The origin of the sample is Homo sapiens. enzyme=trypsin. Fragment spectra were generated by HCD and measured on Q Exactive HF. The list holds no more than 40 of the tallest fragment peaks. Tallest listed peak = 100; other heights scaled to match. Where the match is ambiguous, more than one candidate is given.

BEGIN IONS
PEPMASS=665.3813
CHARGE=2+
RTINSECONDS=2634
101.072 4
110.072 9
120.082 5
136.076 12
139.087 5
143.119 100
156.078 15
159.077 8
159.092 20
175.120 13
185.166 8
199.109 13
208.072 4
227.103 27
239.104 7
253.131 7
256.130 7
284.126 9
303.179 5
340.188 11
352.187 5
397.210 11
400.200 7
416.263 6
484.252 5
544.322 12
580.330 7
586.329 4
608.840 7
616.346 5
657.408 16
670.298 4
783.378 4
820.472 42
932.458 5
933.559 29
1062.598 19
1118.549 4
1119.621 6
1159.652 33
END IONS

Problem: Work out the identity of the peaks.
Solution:
| m/z | ion |
|---|---|
| 175.120 | y1 +R |
| 303.179 | y2 +Q |
| 416.263 | y3 +L |
| 544.322 | y4 +Q |
| 657.408 | y5 +I |
| 820.472 | y6 +Y |
| 933.559 | y7 +I |
| 1062.598 | y8 +E |
| 1159.652 | y9 +P |
| 580.330 | y9(2+) |
| 397.210 | b3 +(cam)-LPE |
| 143.119 | a1 |
| 199.109 | int(PE-28) |
| 227.103 | int(PE) |
| 340.188 | int(PEI) |
| 101.072 | immonium Q |
| 136.076 | immonium Y |

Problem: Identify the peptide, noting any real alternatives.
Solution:
* (cam)-LPEIYIQLQR (confidence 90%)